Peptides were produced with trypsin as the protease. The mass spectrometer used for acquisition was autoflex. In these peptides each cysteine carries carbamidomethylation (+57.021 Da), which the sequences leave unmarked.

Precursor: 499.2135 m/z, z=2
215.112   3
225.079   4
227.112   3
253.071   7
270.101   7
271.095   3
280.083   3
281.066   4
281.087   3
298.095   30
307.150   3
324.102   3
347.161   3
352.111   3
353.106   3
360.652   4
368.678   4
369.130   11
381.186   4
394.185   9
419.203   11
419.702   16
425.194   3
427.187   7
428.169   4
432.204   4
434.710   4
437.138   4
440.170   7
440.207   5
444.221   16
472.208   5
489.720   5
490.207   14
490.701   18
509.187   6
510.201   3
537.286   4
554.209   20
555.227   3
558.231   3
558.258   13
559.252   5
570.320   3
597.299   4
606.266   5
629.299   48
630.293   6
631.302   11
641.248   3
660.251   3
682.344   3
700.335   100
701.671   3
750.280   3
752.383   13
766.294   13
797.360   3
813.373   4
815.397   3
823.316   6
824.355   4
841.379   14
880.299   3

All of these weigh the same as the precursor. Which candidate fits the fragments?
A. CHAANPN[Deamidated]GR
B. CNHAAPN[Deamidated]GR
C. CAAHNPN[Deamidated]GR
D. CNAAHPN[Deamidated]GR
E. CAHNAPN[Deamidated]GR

(A)
The number of matched b and y ions is 12 for A, 6 for B, 8 for C, 6 for D and 8 for E.

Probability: 0.95
Marked peaks:
700.335	y7
629.299	y6
298.095	b2
554.209	b5
490.701	precursor-NH3 2+
444.221	y4
490.207	precursor-H2O 2+
558.258	y5
766.294	b7
419.203	y8 2+
369.130	b3
427.187	y4-NH3
440.170	b4
270.101	a2
823.316	b8
347.161	y3
215.112	y2-NH3
280.083	b2-H2O